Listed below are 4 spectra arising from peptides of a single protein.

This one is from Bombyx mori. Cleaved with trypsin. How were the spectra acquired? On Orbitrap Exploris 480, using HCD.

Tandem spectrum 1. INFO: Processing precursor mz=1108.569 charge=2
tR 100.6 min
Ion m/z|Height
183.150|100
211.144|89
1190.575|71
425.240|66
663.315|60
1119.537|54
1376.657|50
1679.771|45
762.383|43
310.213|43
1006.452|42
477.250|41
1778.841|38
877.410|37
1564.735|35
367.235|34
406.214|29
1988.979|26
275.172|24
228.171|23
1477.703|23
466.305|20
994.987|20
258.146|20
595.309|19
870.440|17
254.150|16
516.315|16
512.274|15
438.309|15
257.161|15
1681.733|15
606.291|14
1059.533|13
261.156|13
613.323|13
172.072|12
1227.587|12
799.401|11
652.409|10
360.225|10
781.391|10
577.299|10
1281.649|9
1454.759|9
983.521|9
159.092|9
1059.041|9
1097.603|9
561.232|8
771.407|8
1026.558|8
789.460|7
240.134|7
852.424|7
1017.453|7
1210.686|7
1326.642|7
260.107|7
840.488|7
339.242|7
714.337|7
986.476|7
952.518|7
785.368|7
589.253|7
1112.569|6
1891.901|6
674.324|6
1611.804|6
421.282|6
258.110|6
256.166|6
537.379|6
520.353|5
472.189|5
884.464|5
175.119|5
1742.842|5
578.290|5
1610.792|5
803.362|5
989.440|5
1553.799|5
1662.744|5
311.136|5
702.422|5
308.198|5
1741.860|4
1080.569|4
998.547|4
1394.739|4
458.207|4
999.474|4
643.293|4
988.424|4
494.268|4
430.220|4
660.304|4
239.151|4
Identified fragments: 211.144: b(2)-NH3, 1190.575: y(11), 425.240: int(PIVD), 663.315: y(6), 1119.537: y(10), 1376.657: y(12), 1679.771: y(15), 762.383: y(7), 310.213: int(PIV), 1006.452: y(9), 477.250: y(4), 1778.841: y(16), 877.410: y(8), 1564.735: y(14), 406.214: y(3), 1988.979: y(18), 275.172: y(2), 228.171: b(2), 1477.703: y(13), 994.987: y(18) 2+, 258.146: y(2)-NH3, 870.440: b(16) 2+, 512.274: int(PIVDS), 438.309: b(4), 257.161: y(2)-H2O, 606.291: y(5), 613.323: int(PIVDST), 652.409: b(6), 1454.759: b(13), 159.092: Imm-W, 1059.041: y(19) 2+, 1097.603: b(10), 1026.558: b(9), 1210.686: b(11), 260.107: int(MQ), 840.488: b(8), 339.242: int(KPI), 986.476: y(18)-NH3 2+, 1891.901: y(17), 421.282: b(4)-NH3, 258.110: int(GEA), 537.379: b(5), 520.353: b(5)-NH3, 1662.744: y(15)-NH3, 308.198: b(3)-NH3, 1080.569: b(10)-NH3
Proposed sequence: VKPIVDSTWALEDVGEAMQK
Confidence in the match: confident

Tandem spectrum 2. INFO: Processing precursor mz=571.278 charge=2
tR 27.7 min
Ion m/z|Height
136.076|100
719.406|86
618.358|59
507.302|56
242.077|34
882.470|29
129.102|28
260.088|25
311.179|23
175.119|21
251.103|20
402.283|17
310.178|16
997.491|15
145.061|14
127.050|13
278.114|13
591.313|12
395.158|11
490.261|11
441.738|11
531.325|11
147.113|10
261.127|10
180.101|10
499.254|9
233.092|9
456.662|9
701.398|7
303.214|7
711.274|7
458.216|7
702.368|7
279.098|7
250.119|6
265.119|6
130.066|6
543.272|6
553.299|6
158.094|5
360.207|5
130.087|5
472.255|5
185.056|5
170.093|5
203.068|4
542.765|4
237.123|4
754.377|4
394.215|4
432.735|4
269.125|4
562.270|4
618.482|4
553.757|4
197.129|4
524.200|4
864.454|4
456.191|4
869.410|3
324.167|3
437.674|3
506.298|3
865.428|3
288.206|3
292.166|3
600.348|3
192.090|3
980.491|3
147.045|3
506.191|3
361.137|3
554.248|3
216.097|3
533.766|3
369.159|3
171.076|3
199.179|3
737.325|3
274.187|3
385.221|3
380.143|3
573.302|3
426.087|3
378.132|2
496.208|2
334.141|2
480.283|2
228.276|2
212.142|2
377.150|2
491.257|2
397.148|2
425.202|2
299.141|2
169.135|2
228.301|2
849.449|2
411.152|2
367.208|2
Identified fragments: 136.076: Imm-Y, 719.406: y(6), 618.358: y(5), 242.077: b(3)-H2O, 882.470: y(7), 129.102: y(1)-H2O, 260.088: b(3), 251.103: int(DY-CO), 402.283: y(3), 997.491: y(8), 145.061: b(2), 127.050: b(2)-H2O, 441.738: y(7) 2+, 531.325: y(4), 147.113: y(1), 499.254: y(8) 2+, 701.398: y(6)-H2O, 303.214: y(2), 279.098: int(DY), 265.119: int(YT), 360.207: y(6) 2+, 130.087: y(1)-NH3, 472.255: int(SEVR), 185.056: int(SD-H2O), 203.068: int(SD), 542.765: y(9) 2+, 237.123: int(YT-CO), 432.735: y(7)-H2O 2+, 562.270: p-H2O 2+, 524.200: b(5), 864.454: y(7)-H2O, 600.348: y(5)-H2O, 506.191: b(5)-H2O, 533.766: y(9)-H2O 2+, 385.221: int(EVR), 380.143: int(DYT), 496.208: a(5), 367.208: int(EVR-H2O)
Proposed sequence: GSDYTSEVRK
Confidence in the match: confident

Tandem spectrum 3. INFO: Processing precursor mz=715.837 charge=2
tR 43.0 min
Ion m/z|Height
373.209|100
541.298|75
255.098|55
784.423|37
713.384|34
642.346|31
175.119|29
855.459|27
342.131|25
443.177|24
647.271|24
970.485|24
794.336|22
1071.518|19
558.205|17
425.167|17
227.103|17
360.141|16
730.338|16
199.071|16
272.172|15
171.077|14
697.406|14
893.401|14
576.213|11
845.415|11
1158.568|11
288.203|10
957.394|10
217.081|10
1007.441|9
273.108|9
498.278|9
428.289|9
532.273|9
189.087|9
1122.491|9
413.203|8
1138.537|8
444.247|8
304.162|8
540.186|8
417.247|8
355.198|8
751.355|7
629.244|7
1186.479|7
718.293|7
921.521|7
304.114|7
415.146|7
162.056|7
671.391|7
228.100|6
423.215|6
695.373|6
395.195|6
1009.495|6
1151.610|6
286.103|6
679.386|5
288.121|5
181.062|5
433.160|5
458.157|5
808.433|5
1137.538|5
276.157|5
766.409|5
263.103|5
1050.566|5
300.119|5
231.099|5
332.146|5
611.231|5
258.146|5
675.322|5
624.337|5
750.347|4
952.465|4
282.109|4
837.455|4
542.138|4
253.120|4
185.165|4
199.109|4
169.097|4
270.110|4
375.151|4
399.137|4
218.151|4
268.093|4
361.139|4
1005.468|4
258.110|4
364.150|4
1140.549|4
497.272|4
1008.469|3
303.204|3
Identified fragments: 373.209: y(3), 541.298: y(5), 255.098: b(2)-H2O, 784.423: y(8), 713.384: y(7), 642.346: y(6), 855.459: y(9), 342.131: b(3)-H2O, 443.177: b(4)-H2O, 970.485: y(10), 558.205: b(5)-H2O, 227.103: int(PE), 360.141: b(3), 199.071: int(ES-H2O), 171.077: int(ST-H2O), 576.213: b(5), 1158.568: y(12), 217.081: int(ES), 273.108: b(2), 189.087: int(ST), 444.247: y(4), 355.198: y(3)-H2O, 629.244: b(6)-H2O, 718.293: b(7), 304.114: int(STD), 695.373: y(7)-H2O, 395.195: int(PAPE), 286.103: int(STD-H2O), 288.121: int(TDA), 433.160: int(ESTD), 276.157: y(2), 766.409: y(8)-H2O, 332.146: a(3), 258.146: y(2)-H2O, 624.337: y(6)-H2O, 837.455: y(9)-H2O, 199.109: int(TP), 169.097: int(PA), 270.110: int(TDA-H2O), 375.151: int(STDA), 258.110: int(DAA), 1140.549: y(12)-H2O
Proposed sequence: [+42.0106]-TESTDAAATPAPEK
Confidence in the match: confident
Probable second peptide in the scan: GSTDNYM[+15.9949]DDIER (2+, m/z 716.29): 175.119: y(1), 304.162: y(2), 417.247: y(3), 532.273: y(4), 794.336: y(6), 957.394: y(7)

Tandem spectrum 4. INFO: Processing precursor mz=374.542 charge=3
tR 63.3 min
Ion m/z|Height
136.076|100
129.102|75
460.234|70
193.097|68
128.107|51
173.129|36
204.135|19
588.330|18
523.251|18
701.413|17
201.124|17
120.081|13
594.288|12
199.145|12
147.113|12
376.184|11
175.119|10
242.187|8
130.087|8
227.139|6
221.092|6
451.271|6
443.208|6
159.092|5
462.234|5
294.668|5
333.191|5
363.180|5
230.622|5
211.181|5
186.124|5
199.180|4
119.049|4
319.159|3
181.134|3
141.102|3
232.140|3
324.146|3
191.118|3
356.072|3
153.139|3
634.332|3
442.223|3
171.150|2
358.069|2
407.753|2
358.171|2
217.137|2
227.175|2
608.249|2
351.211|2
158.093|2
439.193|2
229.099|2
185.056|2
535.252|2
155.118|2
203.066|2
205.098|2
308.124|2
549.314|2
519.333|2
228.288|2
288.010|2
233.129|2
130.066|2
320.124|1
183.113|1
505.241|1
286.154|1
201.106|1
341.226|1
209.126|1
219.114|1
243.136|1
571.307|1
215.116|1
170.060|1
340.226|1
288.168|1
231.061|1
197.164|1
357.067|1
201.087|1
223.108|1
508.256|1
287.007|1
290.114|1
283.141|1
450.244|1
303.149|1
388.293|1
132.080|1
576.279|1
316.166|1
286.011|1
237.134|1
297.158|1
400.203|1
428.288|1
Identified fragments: 136.076: Imm-Y, 460.234: y(4), 193.097: a(2), 173.129: int(SL-CO), 588.330: y(5), 701.413: y(6), 201.124: int(SL), 175.119: y(1), 242.187: int(LK), 221.092: b(2), 451.271: y(8) 2+, 443.208: y(4)-NH3, 294.668: y(5) 2+, 363.180: y(3), 230.622: y(4) 2+, 199.180: int(LL-CO), 232.140: y(2), 442.223: y(4)-H2O, 407.753: y(7) 2+, 227.175: int(LL), 351.211: y(6) 2+, 158.093: y(1)-NH3, 229.099: int(PM), 308.124: b(3), 183.113: int(SL-H2O), 286.154: y(5)-NH3 2+, 201.106: int(PM-CO), 571.307: y(5)-NH3, 215.116: y(2)-NH3, 290.114: b(3)-H2O
Proposed sequence: GYSLLKPMGR
Confidence in the match: confident

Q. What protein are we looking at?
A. Enoyl reductase (ER) domain-containing protein (100101183, A0A8R2C9J6).

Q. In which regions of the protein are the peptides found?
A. TESTDAAATPAPEK (2-15), GSDYTSEVRK (241-250), GYSLLKPMGR (271-280), VKPIVDSTWALEDVGEAMQK (356-375).

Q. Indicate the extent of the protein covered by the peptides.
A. Coverage 12% (54/460 residues).